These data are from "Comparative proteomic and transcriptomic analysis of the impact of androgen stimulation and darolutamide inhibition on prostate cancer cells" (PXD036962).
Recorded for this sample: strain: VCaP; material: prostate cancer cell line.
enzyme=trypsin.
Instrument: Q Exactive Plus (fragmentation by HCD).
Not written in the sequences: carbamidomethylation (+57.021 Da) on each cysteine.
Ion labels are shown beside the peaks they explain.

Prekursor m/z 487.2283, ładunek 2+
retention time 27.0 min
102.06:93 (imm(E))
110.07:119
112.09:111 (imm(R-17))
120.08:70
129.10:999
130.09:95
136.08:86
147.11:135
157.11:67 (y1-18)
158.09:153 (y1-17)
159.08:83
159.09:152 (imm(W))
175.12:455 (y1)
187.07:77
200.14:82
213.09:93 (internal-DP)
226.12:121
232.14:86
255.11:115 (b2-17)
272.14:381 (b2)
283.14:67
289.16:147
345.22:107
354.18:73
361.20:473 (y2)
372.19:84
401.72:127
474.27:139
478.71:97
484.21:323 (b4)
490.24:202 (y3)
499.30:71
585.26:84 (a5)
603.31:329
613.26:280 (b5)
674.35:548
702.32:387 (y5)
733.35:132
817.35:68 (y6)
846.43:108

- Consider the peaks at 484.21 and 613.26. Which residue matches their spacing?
  The two peaks differ by 129.05; this matches glutamate (E), residue mass 129.04.

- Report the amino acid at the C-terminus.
  R, that is, arginine.

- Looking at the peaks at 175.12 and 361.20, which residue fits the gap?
  A gap of 186.08 fits tryptophan (W), residue mass 186.08.

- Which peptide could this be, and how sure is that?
  RDPDEWR (prob. 99%)

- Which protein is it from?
  Vesicle transport protein USE1 (USE1, Q9NZ43), residues 25 to 31.

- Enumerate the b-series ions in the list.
  b2, b4 and b5.

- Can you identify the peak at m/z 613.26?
  At m/z 613.26 the ion is b5, which denotes the first 5 residues (RDPDE), charge 1+.